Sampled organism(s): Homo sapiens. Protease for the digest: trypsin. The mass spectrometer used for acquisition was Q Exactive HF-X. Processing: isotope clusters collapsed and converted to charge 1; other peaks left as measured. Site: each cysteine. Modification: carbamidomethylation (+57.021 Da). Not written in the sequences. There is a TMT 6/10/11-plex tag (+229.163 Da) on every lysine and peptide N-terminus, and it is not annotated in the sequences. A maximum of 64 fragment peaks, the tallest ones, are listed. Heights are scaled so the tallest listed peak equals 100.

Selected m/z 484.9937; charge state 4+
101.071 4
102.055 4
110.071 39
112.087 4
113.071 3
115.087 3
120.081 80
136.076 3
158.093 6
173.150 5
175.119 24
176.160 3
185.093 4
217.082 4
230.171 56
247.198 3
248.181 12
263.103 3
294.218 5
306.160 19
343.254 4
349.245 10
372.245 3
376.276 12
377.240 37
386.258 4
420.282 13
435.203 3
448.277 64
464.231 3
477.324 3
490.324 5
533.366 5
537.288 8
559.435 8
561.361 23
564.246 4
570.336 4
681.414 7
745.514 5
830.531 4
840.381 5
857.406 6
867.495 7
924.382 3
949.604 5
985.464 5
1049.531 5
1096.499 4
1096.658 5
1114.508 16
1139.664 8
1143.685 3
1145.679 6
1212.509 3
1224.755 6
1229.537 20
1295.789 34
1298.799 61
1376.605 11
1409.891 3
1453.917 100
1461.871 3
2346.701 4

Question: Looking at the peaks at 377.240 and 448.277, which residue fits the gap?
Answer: A residue mass of 71.037, that of alanine (A), matches the observed gap of 71.037.

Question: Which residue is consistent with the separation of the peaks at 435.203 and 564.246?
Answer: The peaks are 129.043 apart, matching glutamate (E) with residue mass 129.043.

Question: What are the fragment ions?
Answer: imm Q = 101.071, imm E = 102.055, imm H = 110.071, imm R-NH3 = 112.087, imm F = 120.081, y1-NH3 = 158.093, y1 = 175.119, whole tag = 230.171, internal FD = 263.103, y2 = 306.160, a1 = 349.245, b1 = 377.240, a2 = 420.282, y3 = 435.203, b2 = 448.277, a3 = 533.366, b3 = 561.361, y4 = 564.246, y6-NH3 = 840.381, y6 = 857.406, y7 = 985.464, y8-H2O = 1096.499, y8 = 1114.508, y9-NH3 = 1212.509, y9 = 1229.537, y10 = 1376.605

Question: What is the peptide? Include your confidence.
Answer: FALFDEQHREEMR
Conf.: very high
Close rivals: none close

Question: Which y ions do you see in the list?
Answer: y1, y2, y3, y4, y6, y7, y8, y9 and y10.

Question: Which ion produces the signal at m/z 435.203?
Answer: Identity of m/z 435.203: y3 - the last 3 residues (EMR), charge 1+.

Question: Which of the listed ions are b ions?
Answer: b1, b2 and b3.